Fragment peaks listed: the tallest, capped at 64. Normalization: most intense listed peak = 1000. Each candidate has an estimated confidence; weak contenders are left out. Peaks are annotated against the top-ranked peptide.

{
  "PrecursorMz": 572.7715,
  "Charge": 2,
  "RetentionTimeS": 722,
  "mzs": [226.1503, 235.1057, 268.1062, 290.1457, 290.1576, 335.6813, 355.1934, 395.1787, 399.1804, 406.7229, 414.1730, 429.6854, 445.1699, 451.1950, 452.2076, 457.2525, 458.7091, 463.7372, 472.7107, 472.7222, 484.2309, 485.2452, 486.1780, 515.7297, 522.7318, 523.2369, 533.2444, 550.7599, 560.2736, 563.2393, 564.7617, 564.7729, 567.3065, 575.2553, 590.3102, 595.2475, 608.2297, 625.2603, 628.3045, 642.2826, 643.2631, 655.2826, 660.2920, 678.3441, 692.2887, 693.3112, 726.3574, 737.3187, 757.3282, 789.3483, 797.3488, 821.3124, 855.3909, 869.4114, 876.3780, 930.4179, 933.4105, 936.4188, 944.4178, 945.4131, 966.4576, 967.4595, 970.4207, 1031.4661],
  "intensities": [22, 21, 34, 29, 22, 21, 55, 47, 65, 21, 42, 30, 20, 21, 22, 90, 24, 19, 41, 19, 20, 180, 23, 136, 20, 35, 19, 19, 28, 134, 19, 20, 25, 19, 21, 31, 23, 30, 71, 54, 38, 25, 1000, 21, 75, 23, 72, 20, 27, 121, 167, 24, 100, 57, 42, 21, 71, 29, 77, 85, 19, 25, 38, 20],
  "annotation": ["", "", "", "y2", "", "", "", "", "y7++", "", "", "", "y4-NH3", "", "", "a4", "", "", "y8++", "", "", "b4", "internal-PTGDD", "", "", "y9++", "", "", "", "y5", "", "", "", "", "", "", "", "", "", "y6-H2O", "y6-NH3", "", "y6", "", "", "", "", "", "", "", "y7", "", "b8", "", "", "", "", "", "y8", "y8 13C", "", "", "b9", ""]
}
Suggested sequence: VTFHPTGDDR
Conf.: very high, 99%
Modified residues: none | Formula: C49H73N15O17 | Precursor mass error: -2.1 ppm | Share of listed intensity explained: 57% | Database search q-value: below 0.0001 | Taxon: Homo sapiens | Neutral mass: 1143.528 Da
Another precursor seems to contribute: IPGSPPESM(+15.99)GR (2+, m/z 572.27): b4 (355.1934) | y5 (595.2475) | b7 (678.3441) | y7 (789.3483) | y8 (876.3780) | y9 (933.4105)

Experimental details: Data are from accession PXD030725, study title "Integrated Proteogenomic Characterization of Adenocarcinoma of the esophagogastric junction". Organism: Homo sapiens. The sample: material: esophagogastric junction tissue. The proteins had been digested by trypsin. Instrument used: autoflex.